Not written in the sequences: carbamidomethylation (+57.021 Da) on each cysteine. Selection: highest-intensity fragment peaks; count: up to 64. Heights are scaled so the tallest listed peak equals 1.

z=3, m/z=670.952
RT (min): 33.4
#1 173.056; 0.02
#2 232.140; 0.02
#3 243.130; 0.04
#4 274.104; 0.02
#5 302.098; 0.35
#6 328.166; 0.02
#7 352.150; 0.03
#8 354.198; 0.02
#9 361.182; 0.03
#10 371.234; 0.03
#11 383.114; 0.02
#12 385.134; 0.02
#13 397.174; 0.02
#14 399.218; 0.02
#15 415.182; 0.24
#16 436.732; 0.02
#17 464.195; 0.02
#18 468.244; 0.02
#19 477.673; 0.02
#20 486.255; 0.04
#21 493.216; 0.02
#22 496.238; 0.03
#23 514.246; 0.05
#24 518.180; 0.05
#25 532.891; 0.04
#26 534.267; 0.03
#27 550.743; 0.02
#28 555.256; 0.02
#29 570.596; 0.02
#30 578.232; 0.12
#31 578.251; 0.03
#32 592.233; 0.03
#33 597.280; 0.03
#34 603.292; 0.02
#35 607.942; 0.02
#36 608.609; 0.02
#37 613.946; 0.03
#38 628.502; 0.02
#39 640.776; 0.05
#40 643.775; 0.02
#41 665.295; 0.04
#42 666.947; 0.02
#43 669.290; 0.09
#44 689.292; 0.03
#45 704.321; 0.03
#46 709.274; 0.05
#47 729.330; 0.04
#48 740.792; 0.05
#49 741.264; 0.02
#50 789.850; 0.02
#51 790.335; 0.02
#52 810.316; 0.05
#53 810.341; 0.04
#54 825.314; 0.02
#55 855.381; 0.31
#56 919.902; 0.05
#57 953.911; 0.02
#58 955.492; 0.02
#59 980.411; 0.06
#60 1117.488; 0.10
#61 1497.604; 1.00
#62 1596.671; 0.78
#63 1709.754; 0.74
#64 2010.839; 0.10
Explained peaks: y2 at 232.140 | y3 at 361.182 | y5 at 578.232 | y6 at 709.274 | y7 at 810.316 | y10 at 1117.488 | y11 2+ at 640.776 | y12 2+ at 669.290 | y13 at 1497.604 | y14 at 1596.671 | y15 at 1709.754 | y15 2+ at 855.381 | y16 2+ at 919.902 | b2 at 173.056 | b3 at 302.098 | b4 at 415.182 | b5 at 514.246 | y13-NH3 2+ at 740.792 | b4-H2O at 397.174 | b5-H2O at 496.238 | a3 at 274.104 | a5 at 486.255 | prec at 2010.839 | CGYH internal at 518.180
ID: DGELVCGYHGLTMGCEGR 99%
Chemical formula: C81H127N25O29S3 | Matched intensity: 81% | Bond coverage: 12 of 17 | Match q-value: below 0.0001 | Taxon: Caulobacter vibrioides | Neutral mass: 2009.834 Da | Residues the ladder does not order: D1-G2, H9-L11, G14-C15, G17-R18

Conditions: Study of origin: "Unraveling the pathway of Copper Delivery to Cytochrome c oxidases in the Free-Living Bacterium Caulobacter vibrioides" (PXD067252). This sample is of Caulobacter vibrioides NA1000 origin. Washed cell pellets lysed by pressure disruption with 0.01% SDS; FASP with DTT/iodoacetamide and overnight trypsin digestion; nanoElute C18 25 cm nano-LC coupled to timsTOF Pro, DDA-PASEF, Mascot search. Conditions of this sample: strain: NA1000; material: whole cells. Peptides were generated by digestion with trypsin. The instrument was timsTOF Pro.